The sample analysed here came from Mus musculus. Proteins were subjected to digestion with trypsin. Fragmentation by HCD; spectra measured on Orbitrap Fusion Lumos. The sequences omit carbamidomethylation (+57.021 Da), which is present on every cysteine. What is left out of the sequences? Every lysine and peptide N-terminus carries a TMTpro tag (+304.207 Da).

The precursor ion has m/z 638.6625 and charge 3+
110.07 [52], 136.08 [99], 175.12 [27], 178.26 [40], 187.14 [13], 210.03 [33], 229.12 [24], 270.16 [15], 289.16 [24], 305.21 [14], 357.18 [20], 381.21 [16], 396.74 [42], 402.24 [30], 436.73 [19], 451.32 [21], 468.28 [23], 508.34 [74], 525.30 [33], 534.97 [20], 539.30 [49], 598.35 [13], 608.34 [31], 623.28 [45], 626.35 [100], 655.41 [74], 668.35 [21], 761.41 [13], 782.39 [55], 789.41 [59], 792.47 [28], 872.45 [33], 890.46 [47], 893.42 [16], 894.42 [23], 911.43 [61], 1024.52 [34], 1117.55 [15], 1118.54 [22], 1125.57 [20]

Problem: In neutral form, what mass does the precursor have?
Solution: 1912.966 Da, which is the difference m/z − 1.00728 multiplied by 3.

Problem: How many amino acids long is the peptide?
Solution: A total of 13 residues.

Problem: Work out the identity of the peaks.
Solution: 175.12 y1, 289.16 y2, 402.24 y3, 539.30 y4, 270.16 y4++, 668.35 y5, 782.39 y6, 911.43 y7, 1024.52 y8, 1125.57 y9, 468.28 b1, 525.30 b2, 626.35 b3, 789.41 b4, 890.46 b5, 893.42 y7-H2O, 608.34 b3-H2O, 872.45 b5-H2O, 598.35 a3, 761.41 a4, 357.18 int. LEN, 110.07 imm H, 136.08 imm Y, 305.21 cleaved tag

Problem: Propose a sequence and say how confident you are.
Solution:
1) YGTYTLENEHLNR (confident, 99%)

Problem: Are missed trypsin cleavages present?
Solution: None present.